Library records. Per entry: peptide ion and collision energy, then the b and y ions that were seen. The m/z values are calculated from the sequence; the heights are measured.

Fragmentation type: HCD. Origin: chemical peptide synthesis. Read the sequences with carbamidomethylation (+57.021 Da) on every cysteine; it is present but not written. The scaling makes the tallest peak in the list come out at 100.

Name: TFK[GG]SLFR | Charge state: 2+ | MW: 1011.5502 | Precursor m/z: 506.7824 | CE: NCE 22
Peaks
175.119, 14.0 y1; 249.123, 36.0 b2; 322.187, 19.0 y2; 382.724, 42.0 y5 2+;
435.271, 10.0 y3; 456.259, 30.0 y6 2+; 491.261, 39.0 b3; 522.303, 63.0 y4;
578.293, 6.0 b4; 691.377, 6.0 b5; 764.441, 100.0 y5; 838.446, 9.0 b6
//

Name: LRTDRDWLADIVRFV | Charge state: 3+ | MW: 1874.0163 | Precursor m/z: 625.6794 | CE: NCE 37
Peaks
118.086, 8.0 y1; 265.155, 11.0 y2; 321.688, 11.0 b5 2+; 379.201, 61.0 b6 2+;
421.256, 7.0 y3; 472.241, 7.0 b7 2+; 486.267, 17.0 b4; 564.301, 8.0 b9 2+;
621.815, 100.0 b10 2+; 633.408, 41.0 y5; 678.357, 32.0 b11 2+; 695.385, 14.0 y11 2+;
727.891, 13.0 b12 2+; 748.435, 25.0 y6; 803.423, 23.0 y13 2+; 819.472, 48.0 y7;
932.556, 14.0 y8; 1118.636, 13.0 y9
//

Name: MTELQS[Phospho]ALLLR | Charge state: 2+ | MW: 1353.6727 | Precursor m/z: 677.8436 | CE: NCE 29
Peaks
175.119, 98.0 y1; 233.095, 74.0 b2; 288.203, 84.0 y2; 362.138, 97.0 b3;
401.287, 100.0 y3; 475.222, 31.0 b4; 497.278, 31.0 y8 2+; 514.371, 44.0 y4;
585.408, 46.0 y5; 612.323, 44.0 y10 2+; 752.407, 79.0 y6; 993.549, 62.0 y8;
1122.592, 24.0 y9; 1223.640, 21.0 y10
//

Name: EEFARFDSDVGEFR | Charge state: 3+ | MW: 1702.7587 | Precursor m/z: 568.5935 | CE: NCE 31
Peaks
175.119, 7.0 y1; 259.092, 7.0 b2; 304.164, 4.0 y5 2+; 322.187, 30.0 y2;
451.230, 8.0 y3; 508.251, 100.0 y4; 607.320, 27.0 y5; 614.291, 9.0 y10 2+;
649.810, 20.0 y11 2+; 722.347, 9.0 y6; 723.344, 53.0 y12 2+; 787.865, 6.0 y13 2+;
809.379, 8.0 y7; 924.406, 2.0 y8; 1071.474, 1.0 y9; 1097.453, 5.0 b9
//